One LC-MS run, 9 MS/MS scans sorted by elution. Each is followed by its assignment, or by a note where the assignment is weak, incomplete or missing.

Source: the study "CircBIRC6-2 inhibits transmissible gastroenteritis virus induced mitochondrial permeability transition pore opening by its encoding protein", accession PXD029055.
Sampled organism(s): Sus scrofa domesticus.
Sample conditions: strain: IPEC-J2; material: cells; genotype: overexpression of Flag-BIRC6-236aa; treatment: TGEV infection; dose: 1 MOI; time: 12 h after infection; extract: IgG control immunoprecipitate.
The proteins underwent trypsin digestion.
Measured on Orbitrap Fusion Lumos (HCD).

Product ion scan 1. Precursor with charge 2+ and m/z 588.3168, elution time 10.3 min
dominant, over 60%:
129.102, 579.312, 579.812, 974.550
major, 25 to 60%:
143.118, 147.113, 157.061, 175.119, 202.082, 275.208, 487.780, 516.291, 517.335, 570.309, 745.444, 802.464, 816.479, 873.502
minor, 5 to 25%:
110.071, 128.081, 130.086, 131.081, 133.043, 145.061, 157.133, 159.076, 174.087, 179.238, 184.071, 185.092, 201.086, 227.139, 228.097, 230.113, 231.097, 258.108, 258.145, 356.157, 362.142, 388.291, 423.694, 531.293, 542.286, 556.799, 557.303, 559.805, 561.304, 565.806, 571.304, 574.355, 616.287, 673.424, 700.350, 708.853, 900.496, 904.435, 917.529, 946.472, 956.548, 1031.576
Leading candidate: GSGTAEVE(cam)LKK
Probability: 0.70
Interpreted peaks:
ion	m/z
precursor-H2O(2+) 13C	579.812
precursor-H2O(2+)	579.312
y8	974.550
y1-H2O	129.102
y7	873.502
y6	802.464
y1	147.113
b3	202.082
y8(2+)	487.780
y9(2+)	516.291
y2	275.208
y10(2+)	559.805
b3-H2O	184.071
y3	388.291
y5	673.424
GT internal	159.076
y8-H2O	956.548
y9	1031.576
y4	574.355
GTA internal	230.113
b5-H2O	356.157
a3	174.087
AE internal	201.086
y1-NH3	130.086
GT-CO internal	131.081
b2	145.061

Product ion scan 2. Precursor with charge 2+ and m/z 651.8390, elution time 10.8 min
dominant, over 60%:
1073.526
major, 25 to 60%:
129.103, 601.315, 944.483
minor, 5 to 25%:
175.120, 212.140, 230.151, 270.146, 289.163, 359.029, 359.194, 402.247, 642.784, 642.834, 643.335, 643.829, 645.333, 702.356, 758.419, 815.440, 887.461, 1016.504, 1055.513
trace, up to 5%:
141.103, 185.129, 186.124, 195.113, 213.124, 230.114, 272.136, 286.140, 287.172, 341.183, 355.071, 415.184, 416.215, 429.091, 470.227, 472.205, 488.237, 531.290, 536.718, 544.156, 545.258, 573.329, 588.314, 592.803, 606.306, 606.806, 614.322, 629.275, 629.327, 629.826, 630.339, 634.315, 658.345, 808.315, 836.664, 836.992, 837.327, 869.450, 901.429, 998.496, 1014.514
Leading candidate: TKEE(cam)INELNR
Probability: 0.50
Next best: TKE(cam)EINELNR - 0.15
Too few site-determining ions to place the modification firmly.
Interpreted peaks for the first candidate:
ion	m/z
y8	1073.526
y7	944.483
y9(2+)	601.315
b2	230.151
y6	758.419
y5	645.333
precursor-H2O(2+) 13C	643.335
b3	359.194
precursor-H2O(2+)	642.834
y2	289.163
y3	402.247
b2-H2O	212.140
y1	175.120
y8-H2O	1055.513
b3-H2O	341.183
b4	545.258
y4	531.290
b5	658.345
b2-NH3	213.124
b7	901.429
b8	1014.514
y2-NH3	272.136
y9-NH3(2+)	592.803

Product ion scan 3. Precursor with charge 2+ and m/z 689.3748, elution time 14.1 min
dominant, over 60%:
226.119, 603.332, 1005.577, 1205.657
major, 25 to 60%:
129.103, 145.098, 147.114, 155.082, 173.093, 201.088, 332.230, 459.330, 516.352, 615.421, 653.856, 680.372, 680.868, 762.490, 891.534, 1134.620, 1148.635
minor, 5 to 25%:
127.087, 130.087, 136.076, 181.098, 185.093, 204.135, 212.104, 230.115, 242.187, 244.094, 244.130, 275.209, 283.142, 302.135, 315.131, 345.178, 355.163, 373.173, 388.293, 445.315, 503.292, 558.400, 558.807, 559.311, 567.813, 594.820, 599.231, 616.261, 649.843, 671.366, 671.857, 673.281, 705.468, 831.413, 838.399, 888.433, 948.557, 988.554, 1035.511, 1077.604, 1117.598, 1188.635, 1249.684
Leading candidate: ATAENEFVALK(cam)K
Probability: 0.70
Interpreted peaks:
ion	m/z
y8	1005.577
y10(2+)	603.332
b3-H2O	226.119
y10	1205.657
y6	762.490
y9	1134.620
b2	173.093
y4	516.352
y7	891.534
y2	332.230
y1-H2O	129.103
a2	145.098
y11(2+)	653.856
y5	615.421
precursor-NH3(2+)	680.868
b2-H2O	155.082
precursor-H2O(2+)	680.372
y1	147.114
AE internal	201.088
y3	445.315
y9(2+)	567.813
b4	373.173
y8(2+)	503.292
y8-NH3	988.554
AEN internal	315.131
EN internal	244.094
b6	616.261
y9-NH3	1117.598
y9-H2O(2+) 13C	559.311
y1-NH3	130.087
b3	244.130
y9-H2O(2+)	558.807
y10-NH3(2+)	594.820
TAE internal	302.135
a4	345.178
y10-NH3	1188.635
b4-H2O	355.163
b6-NH3	599.231

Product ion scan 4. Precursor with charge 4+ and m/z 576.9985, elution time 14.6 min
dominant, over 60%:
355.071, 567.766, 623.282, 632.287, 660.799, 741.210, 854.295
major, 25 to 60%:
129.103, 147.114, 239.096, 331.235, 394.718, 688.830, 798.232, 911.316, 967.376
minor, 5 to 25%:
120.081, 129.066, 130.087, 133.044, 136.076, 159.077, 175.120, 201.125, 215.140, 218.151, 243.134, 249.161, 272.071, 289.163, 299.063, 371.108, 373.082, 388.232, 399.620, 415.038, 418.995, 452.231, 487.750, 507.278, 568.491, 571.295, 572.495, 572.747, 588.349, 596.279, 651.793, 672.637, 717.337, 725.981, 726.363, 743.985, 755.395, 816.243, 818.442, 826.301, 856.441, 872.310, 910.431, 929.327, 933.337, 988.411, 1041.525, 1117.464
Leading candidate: EC(cam)C(cam)H(cam)GDLLEC(cam)ADDRADLAK
Probability: 0.40
Next best: EC(cam)C(cam)HGD(cam)LLEC(cam)ADDRADLAK - 0.25; (cam)-EC(cam)C(cam)HGDLLEC(cam)ADDRADLAK - 0.05
Too few site-determining ions to place the modification firmly.
Interpreted peaks for the first candidate:
ion	m/z
y10(2+)	567.766
y11(2+)	632.287
y11-H2O(2+)	623.282
b7-H2O	911.316
y12(2+)	688.830
b6-H2O	798.232
y1	147.114
y7(2+)	394.718
y1-H2O	129.103
y3	331.235
y9(2+)	487.750
y17(3+)	672.637
precursor-NH3(4+)	572.747
precursor-H2O(4+)	572.495
y2	218.151
y1-NH3	130.087
b2-H2O	272.071
b6-H2O(2+)	399.620
LE internal	243.134
y2-NH3	201.125
immonium C(cam)	133.044
b7	929.327
LE-CO internal	215.140
y18(3+)	725.981
y8(2+)	452.231
b6	816.243

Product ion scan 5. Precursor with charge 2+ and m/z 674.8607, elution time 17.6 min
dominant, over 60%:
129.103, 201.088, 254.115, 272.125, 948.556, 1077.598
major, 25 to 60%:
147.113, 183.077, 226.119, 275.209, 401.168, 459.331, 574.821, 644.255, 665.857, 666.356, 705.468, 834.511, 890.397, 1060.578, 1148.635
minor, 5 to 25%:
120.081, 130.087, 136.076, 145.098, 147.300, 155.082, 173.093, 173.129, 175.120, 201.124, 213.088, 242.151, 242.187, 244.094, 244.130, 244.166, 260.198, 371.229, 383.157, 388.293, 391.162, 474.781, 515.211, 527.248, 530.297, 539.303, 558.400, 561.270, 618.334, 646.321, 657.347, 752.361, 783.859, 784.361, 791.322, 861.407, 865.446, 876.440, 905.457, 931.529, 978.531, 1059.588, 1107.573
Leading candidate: (fo)-ATAENEFVALKK
Probability: 0.90
Modifications: formylation on the N-terminus
Error: +2.5 ppm
Interpreted peaks:
ion	m/z
y8	948.556
y1-H2O	129.103
y9	1077.598
b2	201.088
b3	272.125
b3-H2O	254.115
b6	644.255
y4	459.331
y6	705.468
y7	834.511
y2	275.209
precursor-H2O(2+) 13C	666.356
precursor-H2O(2+)	665.857
y10	1148.635
y1	147.113
b4	401.168
b2-H2O	183.077
b8	890.397
y9-NH3	1060.578
y10(2+)	574.821
a2	173.093
y5	558.400
a3	244.130
b7	791.322
y3	388.293
y8-NH3	931.529
LK internal	242.187
immonium F	120.081
y9-H2O	1059.588
y9(2+)	539.303
EN internal	244.094
y1-NH3	130.087
y9-H2O(2+)	530.297
b4-H2O	383.157
b5	515.211
NEF internal	391.162
y8(2+)	474.781

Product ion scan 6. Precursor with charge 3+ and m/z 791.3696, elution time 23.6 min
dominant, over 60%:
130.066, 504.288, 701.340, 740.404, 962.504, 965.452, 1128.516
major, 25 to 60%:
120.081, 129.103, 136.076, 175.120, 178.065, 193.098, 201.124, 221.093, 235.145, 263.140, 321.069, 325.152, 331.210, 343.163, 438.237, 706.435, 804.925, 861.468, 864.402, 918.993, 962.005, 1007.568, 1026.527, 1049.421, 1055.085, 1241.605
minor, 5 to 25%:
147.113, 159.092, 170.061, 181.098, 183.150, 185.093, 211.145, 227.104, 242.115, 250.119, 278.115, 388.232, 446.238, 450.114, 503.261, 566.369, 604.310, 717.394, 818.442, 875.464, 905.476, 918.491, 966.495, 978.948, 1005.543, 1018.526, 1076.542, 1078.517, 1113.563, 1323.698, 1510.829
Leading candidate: C(cam)C(cam)ESNLEPLFS(fo)GYIETLRR
Probability: 0.35
Interpreted peaks:
ion	m/z
y12(2+)	740.404
y16(2+) 13C	962.504
y8(2+)	504.288
immonium Y	136.076
y17(2+)	1026.527
y16(2+)	962.005
immonium F	120.081
y1	175.120
y13(2+)	804.925
y8	1007.568
b2	321.069
y14(2+)	861.468
y15(2+) 13C	918.993
b3	450.114
y15(2+)	918.491

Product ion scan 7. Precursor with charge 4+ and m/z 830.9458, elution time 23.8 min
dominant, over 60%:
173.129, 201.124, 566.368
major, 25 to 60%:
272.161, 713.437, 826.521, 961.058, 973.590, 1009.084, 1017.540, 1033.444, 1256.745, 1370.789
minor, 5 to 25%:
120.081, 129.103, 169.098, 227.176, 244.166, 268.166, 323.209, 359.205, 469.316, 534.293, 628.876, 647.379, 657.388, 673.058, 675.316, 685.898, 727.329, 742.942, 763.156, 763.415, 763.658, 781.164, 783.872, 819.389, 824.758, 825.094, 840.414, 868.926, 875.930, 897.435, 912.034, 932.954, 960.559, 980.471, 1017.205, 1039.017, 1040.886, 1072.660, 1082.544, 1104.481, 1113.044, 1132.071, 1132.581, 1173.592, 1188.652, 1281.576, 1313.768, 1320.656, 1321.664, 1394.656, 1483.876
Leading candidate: TVAPSTC(cam)SK(me)PTC(cam)PPPELLGGPSVFIFPPKPK
Probability: 0.80
Interpreted peaks:
ion	m/z
a2	173.129
b2	201.124
y5	566.368
y8	973.590
y6	713.437
y13	1370.789
y28(3+) 13C	1017.540
y19(2+)	1009.084
y18(2+) 13C	961.058
b3	272.161
y7	826.521
y11	1256.745
y18(2+)	960.559
PPK internal	323.209
y28(3+)	1017.205
immonium F	120.081
y11(2+)	628.876
y2	244.166
y14	1483.876
y12	1313.768
y29(3+)	1040.886
LL internal	227.176
AP internal	169.098
y13(2+)	685.898
y19(3+)	673.058
PSTC(cam)SK(me) internal	675.316
VAP internal	268.166
y28(4+)	763.156
y17(2+)	912.034
PPPELL internal	647.379
y12(2+)	657.388
y9	1072.660
y4	469.316
y1-H2O	129.103
PPPEL internal	534.293

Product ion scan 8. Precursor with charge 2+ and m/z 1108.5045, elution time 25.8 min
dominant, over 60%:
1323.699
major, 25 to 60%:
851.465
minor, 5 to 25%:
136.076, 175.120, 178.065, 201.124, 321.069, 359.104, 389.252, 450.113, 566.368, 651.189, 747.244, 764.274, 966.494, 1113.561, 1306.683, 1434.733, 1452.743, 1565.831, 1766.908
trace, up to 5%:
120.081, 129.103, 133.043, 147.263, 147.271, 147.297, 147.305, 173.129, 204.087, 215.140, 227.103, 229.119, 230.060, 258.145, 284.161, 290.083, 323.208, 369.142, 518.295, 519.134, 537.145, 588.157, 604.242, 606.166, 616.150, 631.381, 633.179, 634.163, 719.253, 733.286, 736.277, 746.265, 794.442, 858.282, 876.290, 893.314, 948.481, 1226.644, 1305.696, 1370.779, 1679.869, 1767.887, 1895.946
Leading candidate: C(cam)C(cam)ESNLEPLFS(fo)GYIETLR
Probability: 0.90
Modifications: carbamidomethylation on C1, carbamidomethylation on C2 and formylation on S11
Error: +0.9 ppm
Interpreted peaks:
ion	m/z
y11	1323.699
y7	851.465
y8	966.494
y12	1452.743
b2	321.069
y9	1113.561
b3	450.113
b6-NH3	747.244
b6	764.274
immonium Y	136.076
y13	1565.831
y12-H2O	1434.733
y15	1766.908
y1	175.120
y3	389.252
b5	651.189
y11-NH3	1306.683
y11-H2O	1305.696
b4	537.145
b7	893.314
y4	518.295
b7-NH3	876.290
y10	1226.644
y14	1679.869
a1	133.043
y16(2+)	948.481
b5-H2O	633.179
b5-NH3	634.163
a6	736.277
C(cam)E internal	290.083
y6	794.442
y5	631.381
immonium F	120.081
b4-H2O	519.134
y16	1895.946
EP internal	227.103
b6-H2O	746.265
TL internal	215.140

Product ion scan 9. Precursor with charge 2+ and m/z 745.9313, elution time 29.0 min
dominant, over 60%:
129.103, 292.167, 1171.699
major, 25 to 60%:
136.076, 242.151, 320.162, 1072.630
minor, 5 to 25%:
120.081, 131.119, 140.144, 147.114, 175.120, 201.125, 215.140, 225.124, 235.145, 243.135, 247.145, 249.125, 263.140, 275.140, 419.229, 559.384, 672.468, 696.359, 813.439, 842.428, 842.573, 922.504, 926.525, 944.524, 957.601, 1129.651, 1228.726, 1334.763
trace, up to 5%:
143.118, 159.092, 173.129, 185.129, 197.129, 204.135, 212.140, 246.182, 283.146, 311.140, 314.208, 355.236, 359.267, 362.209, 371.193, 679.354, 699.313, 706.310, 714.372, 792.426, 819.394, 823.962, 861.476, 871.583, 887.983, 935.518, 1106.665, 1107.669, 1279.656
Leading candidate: (cam)-VYVDDGLISLLVK
Probability: 0.85
Modifications: carbamidomethylation on the N-terminus
Error: +5.9 ppm
Interpreted peaks:
ion	m/z
a1	129.103
a2	292.167
y11	1171.699
y10	1072.630
b2	320.162
immonium Y	136.076
y12	1334.763
YV-CO internal	235.145
YV internal	263.140
y5	559.384
y8	842.573
y9	957.601
y1	147.114
y6	672.468
IS internal	201.125
b3	419.229
y2	246.182
b7	819.394
LIS internal	314.208
b6	706.310
y3	359.267
IS-CO internal	173.129